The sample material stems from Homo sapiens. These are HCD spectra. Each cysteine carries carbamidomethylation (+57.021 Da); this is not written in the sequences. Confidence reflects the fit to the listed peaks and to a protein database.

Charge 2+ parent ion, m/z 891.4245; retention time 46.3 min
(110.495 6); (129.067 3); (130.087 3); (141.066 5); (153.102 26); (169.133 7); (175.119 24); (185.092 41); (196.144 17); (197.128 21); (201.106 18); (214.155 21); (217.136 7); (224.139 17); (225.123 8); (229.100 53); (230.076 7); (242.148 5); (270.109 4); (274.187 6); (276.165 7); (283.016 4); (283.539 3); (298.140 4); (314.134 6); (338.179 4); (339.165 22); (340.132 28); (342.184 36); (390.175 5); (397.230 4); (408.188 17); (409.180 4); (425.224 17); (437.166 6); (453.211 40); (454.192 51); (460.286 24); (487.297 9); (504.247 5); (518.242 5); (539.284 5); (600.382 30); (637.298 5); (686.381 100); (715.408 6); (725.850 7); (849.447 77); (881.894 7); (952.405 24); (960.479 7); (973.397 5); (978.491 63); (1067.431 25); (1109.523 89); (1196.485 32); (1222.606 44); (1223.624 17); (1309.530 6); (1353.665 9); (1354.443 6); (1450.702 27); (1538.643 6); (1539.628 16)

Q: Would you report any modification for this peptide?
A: No, none.

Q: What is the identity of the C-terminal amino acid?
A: Arginine (R).

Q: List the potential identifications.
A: {"TTEPMLMEYPEAITR": "99%"}

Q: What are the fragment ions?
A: 175.12 is y1+, 185.09 is b2-H2O+, 201.11 is int PM-CO, 229.10 is int PM, 276.17 is y2+, 298.14 is int PEA, 314.13 is b3-H2O+, 342.18 is int PML, 425.22 is y7++, 460.29 is y4+, 686.38 is y6+, 725.85 is y12++, 849.45 is y7+, 960.48 is y8-H2O+, 978.49 is y8+, 1109.52 is y9+, 1222.61 is y10+, 1353.67 is y11+, 1450.70 is y12+

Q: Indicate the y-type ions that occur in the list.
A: y1, y2, y4, y6, y7, y8, y9, y10, y11 and y12.